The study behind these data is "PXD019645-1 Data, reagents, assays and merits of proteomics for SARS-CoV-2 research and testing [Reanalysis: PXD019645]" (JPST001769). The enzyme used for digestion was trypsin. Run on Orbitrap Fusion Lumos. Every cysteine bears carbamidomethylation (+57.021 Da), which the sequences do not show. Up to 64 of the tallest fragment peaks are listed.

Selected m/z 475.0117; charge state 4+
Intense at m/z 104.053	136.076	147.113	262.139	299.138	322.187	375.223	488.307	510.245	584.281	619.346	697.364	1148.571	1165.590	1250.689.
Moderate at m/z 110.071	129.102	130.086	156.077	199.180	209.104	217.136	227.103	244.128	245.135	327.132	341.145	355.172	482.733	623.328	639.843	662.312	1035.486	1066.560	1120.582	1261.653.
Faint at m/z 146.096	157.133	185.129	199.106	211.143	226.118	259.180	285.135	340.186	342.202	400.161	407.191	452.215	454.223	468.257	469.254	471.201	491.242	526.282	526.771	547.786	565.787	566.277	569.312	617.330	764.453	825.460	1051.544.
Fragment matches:
147.113,y1 +K
262.139,y2 +D
375.223,y3 +L
488.307,y4 +L
619.346,y5 +M
185.129,b2 +IA
322.187,b3 +H
469.254,b4 +F
584.281,b5 +D
697.364,b6 +L
825.460,b7 +K
1051.544,b9 +PE
526.282,b9 2+
1165.590,b10 +N
639.843,b11 2+ +I
129.102,y1-H2O
130.086,y1-NH3
244.128,y2-H2O
566.277,b5-H2O
1148.571,b10-NH3
1261.653,b11-NH3
157.133,a2
199.106,int PE-CO
209.104,int AH
227.103,int PE
285.135,int HF
341.145,int PEN
342.202,int LLD
400.161,int HFD
104.053,imm(M)
110.071,imm(H)
Putative peptide: IAHFDLKPENIMLLDK [99%]
Monoisotopic mass: 1896.0179 Da
Precursor mass error: -0.1 ppm
Intensity explained: 63%
Cleavages seen: 13 of 15
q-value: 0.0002
Order not shown by the fragments: I1-A2, P8-E9